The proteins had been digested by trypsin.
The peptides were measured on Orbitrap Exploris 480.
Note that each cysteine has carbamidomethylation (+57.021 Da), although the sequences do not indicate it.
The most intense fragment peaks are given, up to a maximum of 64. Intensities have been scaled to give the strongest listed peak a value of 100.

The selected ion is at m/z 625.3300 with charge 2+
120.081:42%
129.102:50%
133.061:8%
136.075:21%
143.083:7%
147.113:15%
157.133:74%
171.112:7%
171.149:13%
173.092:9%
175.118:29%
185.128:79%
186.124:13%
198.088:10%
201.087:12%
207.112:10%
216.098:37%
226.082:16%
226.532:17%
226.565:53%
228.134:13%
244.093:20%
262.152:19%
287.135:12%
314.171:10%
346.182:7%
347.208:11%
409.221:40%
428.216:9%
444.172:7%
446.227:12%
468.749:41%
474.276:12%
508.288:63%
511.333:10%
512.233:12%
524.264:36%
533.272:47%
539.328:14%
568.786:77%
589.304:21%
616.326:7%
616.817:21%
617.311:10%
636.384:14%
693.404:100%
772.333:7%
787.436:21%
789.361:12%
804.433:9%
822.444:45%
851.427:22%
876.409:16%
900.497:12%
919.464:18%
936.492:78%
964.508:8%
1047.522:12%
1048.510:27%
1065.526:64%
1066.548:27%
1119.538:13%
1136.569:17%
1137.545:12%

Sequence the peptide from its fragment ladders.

The precursor, m/z 625.3300 with charge state 2+, has neutral mass 1248.645 Da.

Here is the y series, read from the C-terminus and starting from water plus a proton (19.018):
y1 175.118: +156.100 = R
y2 262.152: +87.034 = S
y3 409.221: +147.069 = F
y4 508.288: +99.067 = V
y5 636.384: +128.096 = K
y6 693.404: +57.020 = G
y7 822.444: +129.040 = E
y8 936.492: +114.048 = N
y9 1065.526: +129.034 = E
y10 1136.569: +71.043 = A
Mass difference, last y ion to MH+: 113.08 = L/I

b series (read from the N-terminus; start 1.007, a proton):
b2 185.128: +184.121 = maybe A + L/I; order not shown
b3 314.171: +129.043 = E
b4 428.216: +114.045 = N

The peptide that matches is LAENEGKVFSR, with a calculated mass of 1248.646 Da. Telling L from I takes more than these masses.

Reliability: 0.99
Peak assignments:
imm. F: 120.081
a2: 157.133
internal AE-CO: 173.092
y1: 175.118
b2: 185.128
internal GK: 186.124
internal AE: 201.087
internal EN-CO: 216.098
internal EN-H2O: 226.082
internal EN: 244.093
y2: 262.152
b3: 314.171
y6++: 347.208
y3: 409.221
b4: 428.216
internal AENE: 444.172
y8++: 468.749
y4: 508.288
y9-H2O++: 524.264
y9++: 533.272
y10++: 568.786
parent-H2O++: 616.326
parent-NH3++: 616.817
y5: 636.384
y6: 693.404
y7-H2O: 804.433
y7: 822.444
y8-NH3: 919.464
y8: 936.492
y9-H2O: 1047.522
y9-NH3: 1048.510
y9: 1065.526
y10-NH3: 1119.538
y10: 1136.569